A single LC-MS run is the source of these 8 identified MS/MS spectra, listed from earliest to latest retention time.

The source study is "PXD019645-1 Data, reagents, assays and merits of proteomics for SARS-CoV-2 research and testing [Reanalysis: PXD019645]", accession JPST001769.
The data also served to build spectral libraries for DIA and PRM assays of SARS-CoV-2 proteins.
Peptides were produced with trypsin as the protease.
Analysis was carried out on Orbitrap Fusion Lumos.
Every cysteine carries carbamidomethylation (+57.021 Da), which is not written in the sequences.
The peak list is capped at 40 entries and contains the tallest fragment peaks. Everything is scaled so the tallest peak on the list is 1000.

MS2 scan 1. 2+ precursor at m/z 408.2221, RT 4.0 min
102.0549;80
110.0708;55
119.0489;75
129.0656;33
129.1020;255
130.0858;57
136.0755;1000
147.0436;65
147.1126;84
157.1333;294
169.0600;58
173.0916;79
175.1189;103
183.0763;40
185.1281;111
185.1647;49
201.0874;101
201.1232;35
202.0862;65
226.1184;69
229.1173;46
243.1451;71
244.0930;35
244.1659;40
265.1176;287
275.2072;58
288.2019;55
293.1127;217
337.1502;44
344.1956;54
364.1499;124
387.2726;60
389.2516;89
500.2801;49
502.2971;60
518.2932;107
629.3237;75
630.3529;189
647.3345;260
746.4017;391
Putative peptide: GQQDVLR 90%
PTMs: none
Formula: C33H58N12O12
Precursor error: -0.1 ppm
Backbone bonds with an ion: 5 of 6
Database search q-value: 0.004
Marked peaks:
175.1189 → y1 +R
288.2019 → y2 +L
387.2726 → y3 +V
502.2971 → y4 +D
630.3529 → y5 +Q
169.0600 → b2-NH3
Looks chimeric with: YEAIVEENKK/3 at m/z 408.22, with y1 147.1126, y2 275.2072, b2 293.1127, b3 364.1499, y3 389.2516, y4 518.2932, y5 647.3345, y6 746.4017

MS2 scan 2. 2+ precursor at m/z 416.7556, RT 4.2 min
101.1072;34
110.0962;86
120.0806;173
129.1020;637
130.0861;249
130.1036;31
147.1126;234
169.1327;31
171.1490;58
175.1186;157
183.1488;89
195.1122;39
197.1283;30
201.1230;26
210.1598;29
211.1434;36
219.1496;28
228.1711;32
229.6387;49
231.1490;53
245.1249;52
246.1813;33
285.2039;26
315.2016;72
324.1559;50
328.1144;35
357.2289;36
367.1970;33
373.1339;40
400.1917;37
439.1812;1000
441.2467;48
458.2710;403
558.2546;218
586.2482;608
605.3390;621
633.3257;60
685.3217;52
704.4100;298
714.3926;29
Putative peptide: KVFPVSR 99%
PTMs: none
Formula: C39H65N11O9
Precursor error: -0.0 ppm
Backbone bonds with an ion: 4 of 6
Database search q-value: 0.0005
Marked peaks:
175.1186 → y1 +R
458.2710 → y4 +PVS
229.6387 → y4^2+
605.3390 → y5 +F
704.4100 → y6 +V
228.1711 → b2 +KV
245.1249 → y2-NH3
441.2467 → y4-NH3
210.1598 → b2-H2O
211.1434 → b2-NH3
357.2289 → b3-H2O
101.1072 → a1
120.0806 → imm. F

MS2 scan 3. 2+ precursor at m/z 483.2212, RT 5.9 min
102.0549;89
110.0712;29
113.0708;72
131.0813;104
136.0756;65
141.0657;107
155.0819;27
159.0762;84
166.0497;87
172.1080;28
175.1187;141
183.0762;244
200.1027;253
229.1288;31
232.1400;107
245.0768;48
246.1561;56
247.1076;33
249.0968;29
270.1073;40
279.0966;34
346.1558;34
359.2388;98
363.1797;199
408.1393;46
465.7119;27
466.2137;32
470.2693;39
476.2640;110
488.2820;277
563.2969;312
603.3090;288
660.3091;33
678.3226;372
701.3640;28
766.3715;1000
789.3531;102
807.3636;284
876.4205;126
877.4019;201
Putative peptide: GTEDSLMGR 99%
PTMs: none
Formula: C37H64N12O16S
Precursor error: -0.6 ppm
Backbone bonds with an ion: 7 of 8
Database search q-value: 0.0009
Marked peaks:
175.1187 → y1 +R
232.1400 → y2 +G
363.1797 → y3 +M
476.2640 → y4 +L
563.2969 → y5 +S
678.3226 → y6 +D
807.3636 → y7 +E
159.0762 → b2 +GT
346.1558 → y3-NH3
660.3091 → y6-H2O
789.3531 → y7-H2O
141.0657 → b2-H2O
270.1073 → b3-H2O
131.0813 → a2
102.0549 → imm. E

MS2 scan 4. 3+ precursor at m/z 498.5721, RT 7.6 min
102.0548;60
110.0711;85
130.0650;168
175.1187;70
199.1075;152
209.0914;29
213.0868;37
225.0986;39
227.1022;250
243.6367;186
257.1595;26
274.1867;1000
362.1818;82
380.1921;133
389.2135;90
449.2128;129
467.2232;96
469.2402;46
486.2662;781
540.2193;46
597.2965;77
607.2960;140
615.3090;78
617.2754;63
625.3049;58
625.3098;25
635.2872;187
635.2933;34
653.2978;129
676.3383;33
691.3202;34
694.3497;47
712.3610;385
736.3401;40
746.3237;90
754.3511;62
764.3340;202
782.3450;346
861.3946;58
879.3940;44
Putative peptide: ELHSWEPEPDVR 99%
PTMs: none
Formula: C66H96N18O22
Precursor error: -0.1 ppm
Backbone bonds with an ion: 9 of 11
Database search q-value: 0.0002
Marked peaks:
175.1187 → y1 +R
274.1867 → y2 +V
389.2135 → y3 +D
486.2662 → y4 +P
243.6367 → y4^2+
615.3090 → y5 +E
712.3610 → y6 +P
380.1921 → b3 +ELH
467.2232 → b4 +S
653.2978 → b5 +W
782.3450 → b6 +E
879.3940 → b7 +P
257.1595 → y2-NH3
469.2402 → y4-NH3
597.2965 → y5-H2O
694.3497 → y6-H2O
362.1818 → b3-H2O
449.2128 → b4-H2O
635.2933 → b5-H2O
764.3340 → b6-H2O
861.3946 → b7-H2O
102.0548 → a1
625.3098 → a5
754.3511 → a6
199.1075 → EP-CO internal
209.0914 → EP-H2O internal
213.0868 → PD internal
225.0986 → HS internal
227.1022 → EP internal
540.2193 → HSWE internal
110.0711 → imm. H

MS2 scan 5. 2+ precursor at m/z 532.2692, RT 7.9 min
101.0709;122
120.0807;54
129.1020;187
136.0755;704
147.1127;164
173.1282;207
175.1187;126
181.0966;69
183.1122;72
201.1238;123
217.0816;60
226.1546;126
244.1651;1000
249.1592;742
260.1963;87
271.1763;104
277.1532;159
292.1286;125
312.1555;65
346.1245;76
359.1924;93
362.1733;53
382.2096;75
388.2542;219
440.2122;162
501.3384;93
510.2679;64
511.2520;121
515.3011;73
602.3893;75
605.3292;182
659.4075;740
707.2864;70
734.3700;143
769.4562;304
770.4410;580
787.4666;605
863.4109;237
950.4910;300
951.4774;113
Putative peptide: LSEEFVDPK 99%
PTMs: none
Formula: C48H74N10O17
Precursor error: +0.5 ppm
Backbone bonds with an ion: 6 of 8
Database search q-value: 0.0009
Marked peaks:
147.1127 → y1 +K
244.1651 → y2 +P
359.1924 → y3 +D
605.3292 → y5 +FV
734.3700 → y6 +E
863.4109 → y7 +E
201.1238 → b2 +LS
129.1020 → y1-H2O
226.1546 → y2-H2O
183.1122 → b2-H2O
312.1555 → b3-H2O
173.1282 → a2
346.1245 → SEE internal
362.1733 → FVD internal
120.0807 → imm. F

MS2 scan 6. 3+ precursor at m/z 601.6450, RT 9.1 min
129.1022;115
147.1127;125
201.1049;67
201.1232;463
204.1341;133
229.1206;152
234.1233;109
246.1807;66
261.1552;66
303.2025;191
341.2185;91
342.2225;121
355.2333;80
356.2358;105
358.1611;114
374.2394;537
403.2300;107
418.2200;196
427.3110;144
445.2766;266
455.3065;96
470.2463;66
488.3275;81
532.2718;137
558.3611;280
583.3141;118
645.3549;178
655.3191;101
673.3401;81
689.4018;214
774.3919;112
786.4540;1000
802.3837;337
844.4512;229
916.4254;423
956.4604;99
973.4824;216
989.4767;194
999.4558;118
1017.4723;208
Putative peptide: NFRPGTENTPMIAGLGK 99%
PTMs: none
Formula: C78H127N23O24S
Precursor error: -0.7 ppm
Backbone bonds with an ion: 11 of 16
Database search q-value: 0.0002
Marked peaks:
147.1127 → y1 +K
204.1341 → y2 +G
374.2394 → y4 +GL
445.2766 → y5 +A
558.3611 → y6 +I
689.4018 → y7 +M
786.4540 → y8 +P
418.2200 → b3 +NFR
673.3401 → b6 +PGT
802.3837 → b7 +E
916.4254 → b8 +N
1017.4723 → b9 +T
129.1022 → y1-H2O
999.4558 → b9-H2O
234.1233 → a2
774.3919 → a7
989.4767 → a9
355.2333 → IAGL internal
470.2463 → PMIAG internal

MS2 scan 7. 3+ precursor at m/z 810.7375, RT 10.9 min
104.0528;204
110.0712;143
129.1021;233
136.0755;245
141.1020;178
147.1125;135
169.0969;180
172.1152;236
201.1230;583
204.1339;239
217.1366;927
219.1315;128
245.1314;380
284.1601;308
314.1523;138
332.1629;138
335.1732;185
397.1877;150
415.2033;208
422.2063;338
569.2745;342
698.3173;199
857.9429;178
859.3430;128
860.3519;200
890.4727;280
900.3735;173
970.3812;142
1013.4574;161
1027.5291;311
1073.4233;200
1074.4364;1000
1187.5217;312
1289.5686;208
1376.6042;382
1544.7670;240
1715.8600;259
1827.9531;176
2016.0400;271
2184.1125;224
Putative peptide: MDPASTLGLSTESIHGYSISHVK 90%
PTMs: none
Formula: C105H168N28O36S
Precursor error: +0.4 ppm
Backbone bonds with an ion: 8 of 22
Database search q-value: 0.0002
Marked peaks:
147.1125 → y1 +K
890.4727 → y8
1027.5291 → y9 +H
1544.7670 → y14
857.9429 → y16^2+ +GL
1827.9531 → y17 +L
2016.0400 → y19 +ST
2184.1125 → y21 +PA
129.1021 → y1-H2O
698.3173 → b7-H2O
104.0528 → imm. M
110.0712 → imm. H
136.0755 → imm. Y

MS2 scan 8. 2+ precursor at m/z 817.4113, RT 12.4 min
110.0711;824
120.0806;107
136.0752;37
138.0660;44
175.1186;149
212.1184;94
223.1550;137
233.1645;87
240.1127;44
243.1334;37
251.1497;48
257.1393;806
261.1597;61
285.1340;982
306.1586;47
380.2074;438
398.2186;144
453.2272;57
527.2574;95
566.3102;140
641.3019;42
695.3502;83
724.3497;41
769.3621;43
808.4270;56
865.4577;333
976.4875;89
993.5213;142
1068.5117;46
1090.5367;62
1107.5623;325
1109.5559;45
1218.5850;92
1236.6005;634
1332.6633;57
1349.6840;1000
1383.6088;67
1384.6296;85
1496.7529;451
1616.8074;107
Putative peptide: HFIENQGLELFMR 99%
PTMs: none
Formula: C74H112N20O20S
Precursor error: -0.1 ppm
Backbone bonds with an ion: 11 of 12
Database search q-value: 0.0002
Marked peaks:
175.1186 → y1 +R
306.1586 → y2 +M
453.2272 → y3 +F
566.3102 → y4 +L
695.3502 → y5 +E
865.4577 → y7 +GL
993.5213 → y8 +Q
1107.5623 → y9 +N
1236.6005 → y10 +E
1349.6840 → y11 +I
1496.7529 → y12 +F
285.1340 → b2 +HF
398.2186 → b3 +I
527.2574 → b4 +E
641.3019 → b5 +N
769.3621 → b6 +Q
1068.5117 → b9 +GLE
976.4875 → y8-NH3
1090.5367 → y9-NH3
1218.5850 → y10-H2O
1332.6633 → y11-NH3
380.2074 → b3-H2O
257.1393 → a2
233.1645 → FI-CO internal
243.1334 → IE internal
261.1597 → FI internal
110.0711 → imm. H
120.0806 → imm. F